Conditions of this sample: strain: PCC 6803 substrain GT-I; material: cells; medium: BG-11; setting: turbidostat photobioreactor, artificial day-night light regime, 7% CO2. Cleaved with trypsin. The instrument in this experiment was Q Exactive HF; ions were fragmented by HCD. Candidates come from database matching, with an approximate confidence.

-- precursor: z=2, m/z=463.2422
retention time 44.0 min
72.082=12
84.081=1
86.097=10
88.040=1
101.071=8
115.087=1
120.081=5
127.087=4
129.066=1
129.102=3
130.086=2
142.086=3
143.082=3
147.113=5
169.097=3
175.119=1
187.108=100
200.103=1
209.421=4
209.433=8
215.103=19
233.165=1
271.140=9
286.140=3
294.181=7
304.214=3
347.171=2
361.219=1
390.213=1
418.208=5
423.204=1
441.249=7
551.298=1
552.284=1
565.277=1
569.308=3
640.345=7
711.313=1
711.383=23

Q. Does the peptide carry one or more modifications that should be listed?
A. Nope.

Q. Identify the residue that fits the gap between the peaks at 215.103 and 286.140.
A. With a residue mass of 71.037, alanine (A) matches the gap of 71.037.

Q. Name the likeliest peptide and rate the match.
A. DVAAQFFK
Probability correct: 0.99

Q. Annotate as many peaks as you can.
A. 72.08 is V immonium | 84.08 is K-NH3 immonium | 88.04 is a1 | 101.07 is Q immonium | 115.09 is int(AA-CO) | 120.08 is F immonium | 129.10 is y1-H2O | 130.09 is y1-NH3 | 143.08 is int(AA) | 147.11 is y1 | 187.11 is a2 | 200.10 is int(AQ) | 215.10 is b2 | 271.14 is int(AAQ) | 286.14 is b3 | 294.18 is y2 | 347.17 is int(AQF) | 418.21 is int(AAQF) | 423.20 is int(QFF) | 441.25 is y3 | 551.30 is y4-H2O | 552.28 is y4-NH3 | 569.31 is y4 | 640.35 is y5 | 711.38 is y6

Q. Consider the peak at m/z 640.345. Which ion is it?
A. m/z 640.345 is y5: the last 5 residues (AQFFK), charge 1+.